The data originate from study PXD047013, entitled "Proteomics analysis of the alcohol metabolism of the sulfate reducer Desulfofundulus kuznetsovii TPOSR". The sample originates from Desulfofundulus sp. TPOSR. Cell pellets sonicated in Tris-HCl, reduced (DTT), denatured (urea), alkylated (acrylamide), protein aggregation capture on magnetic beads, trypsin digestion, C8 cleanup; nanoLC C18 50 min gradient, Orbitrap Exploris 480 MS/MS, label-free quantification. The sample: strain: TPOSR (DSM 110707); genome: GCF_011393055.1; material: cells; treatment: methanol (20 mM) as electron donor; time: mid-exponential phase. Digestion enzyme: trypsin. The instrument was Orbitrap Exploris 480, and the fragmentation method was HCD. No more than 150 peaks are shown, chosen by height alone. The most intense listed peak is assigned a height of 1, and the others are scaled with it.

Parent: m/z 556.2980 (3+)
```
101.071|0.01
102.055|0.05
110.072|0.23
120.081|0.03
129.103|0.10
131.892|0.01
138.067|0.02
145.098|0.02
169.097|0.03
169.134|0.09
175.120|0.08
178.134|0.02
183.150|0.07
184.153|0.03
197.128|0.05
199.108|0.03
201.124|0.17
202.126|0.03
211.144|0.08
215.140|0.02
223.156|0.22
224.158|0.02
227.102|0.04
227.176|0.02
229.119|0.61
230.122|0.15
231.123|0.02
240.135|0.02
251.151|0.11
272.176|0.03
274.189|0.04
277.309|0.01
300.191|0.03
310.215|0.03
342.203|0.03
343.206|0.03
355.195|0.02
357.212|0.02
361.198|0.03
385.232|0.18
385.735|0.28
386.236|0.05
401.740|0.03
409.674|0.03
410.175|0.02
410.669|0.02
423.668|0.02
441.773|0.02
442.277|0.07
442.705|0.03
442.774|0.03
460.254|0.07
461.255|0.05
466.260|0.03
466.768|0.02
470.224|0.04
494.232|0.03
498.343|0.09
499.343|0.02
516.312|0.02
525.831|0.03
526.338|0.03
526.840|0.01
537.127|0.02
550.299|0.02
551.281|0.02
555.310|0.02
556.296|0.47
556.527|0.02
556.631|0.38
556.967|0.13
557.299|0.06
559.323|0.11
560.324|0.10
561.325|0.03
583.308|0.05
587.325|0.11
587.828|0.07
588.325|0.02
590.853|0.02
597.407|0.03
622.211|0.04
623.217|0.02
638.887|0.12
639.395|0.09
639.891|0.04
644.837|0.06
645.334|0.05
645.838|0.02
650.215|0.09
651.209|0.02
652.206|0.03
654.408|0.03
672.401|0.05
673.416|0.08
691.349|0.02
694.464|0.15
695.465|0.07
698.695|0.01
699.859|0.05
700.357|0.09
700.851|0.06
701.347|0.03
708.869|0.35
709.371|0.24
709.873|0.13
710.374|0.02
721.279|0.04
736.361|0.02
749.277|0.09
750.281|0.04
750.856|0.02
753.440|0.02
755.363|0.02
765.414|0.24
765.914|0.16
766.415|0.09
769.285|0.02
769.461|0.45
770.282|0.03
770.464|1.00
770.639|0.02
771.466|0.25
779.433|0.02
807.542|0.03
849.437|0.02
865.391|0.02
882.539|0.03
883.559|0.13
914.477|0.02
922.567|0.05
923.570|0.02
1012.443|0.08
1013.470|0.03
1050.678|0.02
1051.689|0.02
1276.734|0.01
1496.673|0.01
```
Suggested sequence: HIQDLEEMIRNIR - 99%
Modifications: none; Formula: C70H119N23O22S; Calculated monoisotopic mass: 1665.8621 Da; Intensity explained: 35%; Bond coverage: 7 of 12; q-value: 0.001; Neutral mass: 1665.872 Da; Residues whose order the peaks leave open: L5-E6, M8-I12
Matched peaks: 101.071 Imm-Q, 102.055 Imm-E, 110.072 Imm-H, 175.120 y1, 223.156 a2, 224.158 a2 isotope, 251.151 b2, 361.198 b3-H2O, 401.740 y6^2, 466.260 y7^2, 494.232 b4, 550.299 precursor-H2O^3, 556.296 precursor^3, 556.631 precursor^3 isotope, 556.967 precursor^3 2nd isotope, 557.299 precursor^3 3rd isotope, 587.325 y9^2, 587.828 y9^2 isotope, 588.325 y9^2 2nd isotope, 644.837 y10^2, 645.334 y10^2 isotope, 645.838 y10^2 2nd isotope, 654.408 y5-NH3, 699.859 y11-H2O^2, 700.357 y11-NH3^2, 708.869 y11^2, 709.371 y11^2 isotope, 709.873 y11^2 2nd isotope, 710.374 y11^2 3rd isotope, 736.361 b6, 765.414 y12^2, 765.914 y12^2 isotope, 766.415 y12^2 2nd isotope, 865.391 b7, 914.477 y7-NH3